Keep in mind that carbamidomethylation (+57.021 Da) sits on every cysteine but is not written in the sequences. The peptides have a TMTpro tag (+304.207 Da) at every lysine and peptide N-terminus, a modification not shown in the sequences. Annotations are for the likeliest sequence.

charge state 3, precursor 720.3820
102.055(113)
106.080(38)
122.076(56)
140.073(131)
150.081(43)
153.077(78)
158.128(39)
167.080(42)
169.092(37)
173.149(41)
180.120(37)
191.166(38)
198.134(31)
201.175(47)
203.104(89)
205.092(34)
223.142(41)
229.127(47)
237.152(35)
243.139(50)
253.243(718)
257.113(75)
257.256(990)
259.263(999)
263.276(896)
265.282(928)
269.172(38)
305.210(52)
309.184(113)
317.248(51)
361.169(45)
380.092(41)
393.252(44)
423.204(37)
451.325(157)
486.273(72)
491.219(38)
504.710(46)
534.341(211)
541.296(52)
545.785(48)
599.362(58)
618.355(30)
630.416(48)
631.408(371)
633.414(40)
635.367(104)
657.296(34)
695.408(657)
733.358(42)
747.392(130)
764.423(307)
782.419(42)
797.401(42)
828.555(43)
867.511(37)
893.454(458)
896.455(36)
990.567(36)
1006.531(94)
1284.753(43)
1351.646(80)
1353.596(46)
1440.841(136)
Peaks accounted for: imm. E at 102.055, y1 at 451.325, y3-CH4SO at 631.408, b3 at 635.367, y3 at 695.408, b4-NH3 at 747.392, b4 at 764.423, b5 at 893.454, b6 at 1006.531, b9 at 1351.646
Likeliest peptide: TQTEEITEDIPM(ox)K
Probability: 99%
Modified residues: oxidation on M12 | Elemental formula: C80[13C]14H157N17[15N]4O33S | Calculated mass: 2158.1324 Da | Precursor error: -3.8 ppm | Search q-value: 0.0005 | From protein: Isoleucine--tRNA ligase, cytoplasmic (Iars1, G3HP24) | Position in protein: 1232-1244 | Neutral mass: 2158.124 Da | Order taken from the database: T1-T3, T7-D9, P11-M12

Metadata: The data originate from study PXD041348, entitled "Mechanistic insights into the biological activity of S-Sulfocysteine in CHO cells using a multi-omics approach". This one is from Cricetulus griseus. Recorded for this sample: run type: fraction series; strain: CHO-K1 GS; material: cells; extract: tryptic peptides, high pH reversed-phase fraction; fraction: fraction 1. The proteins had been digested by trypsin. The spectra were recorded on timsTOF Pro.